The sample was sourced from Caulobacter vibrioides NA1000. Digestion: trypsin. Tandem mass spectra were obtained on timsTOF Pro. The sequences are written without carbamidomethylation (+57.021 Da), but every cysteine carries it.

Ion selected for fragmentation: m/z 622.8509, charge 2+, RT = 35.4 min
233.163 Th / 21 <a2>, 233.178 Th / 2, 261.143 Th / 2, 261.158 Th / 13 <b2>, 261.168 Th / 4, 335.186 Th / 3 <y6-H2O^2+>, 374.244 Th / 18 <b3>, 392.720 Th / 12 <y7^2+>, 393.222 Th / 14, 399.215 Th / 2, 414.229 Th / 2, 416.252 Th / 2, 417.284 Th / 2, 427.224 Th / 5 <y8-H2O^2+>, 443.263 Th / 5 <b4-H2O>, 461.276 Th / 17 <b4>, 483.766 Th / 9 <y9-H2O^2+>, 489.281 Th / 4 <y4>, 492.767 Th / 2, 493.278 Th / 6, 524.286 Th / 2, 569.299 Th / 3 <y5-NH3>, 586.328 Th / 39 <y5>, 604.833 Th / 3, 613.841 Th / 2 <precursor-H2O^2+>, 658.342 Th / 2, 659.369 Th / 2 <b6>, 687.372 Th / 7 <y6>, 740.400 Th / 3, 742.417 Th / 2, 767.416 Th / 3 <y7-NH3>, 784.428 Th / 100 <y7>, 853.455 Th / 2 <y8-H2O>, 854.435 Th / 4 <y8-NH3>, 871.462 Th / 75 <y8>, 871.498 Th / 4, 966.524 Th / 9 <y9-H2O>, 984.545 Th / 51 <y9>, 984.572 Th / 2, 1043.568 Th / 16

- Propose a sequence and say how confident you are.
  FILSPTPVTNR [0.99]

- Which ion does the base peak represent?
  The ion y7 gives the peak at m/z 784.428; it corresponds to the last 7 residues (PTPVTNR), charge 1+.

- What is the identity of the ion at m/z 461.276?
  You are looking at b4 at m/z 461.276, which corresponds to the first 4 residues (FILS), charge 1+.

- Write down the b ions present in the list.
  b2, b3, b4 and b6.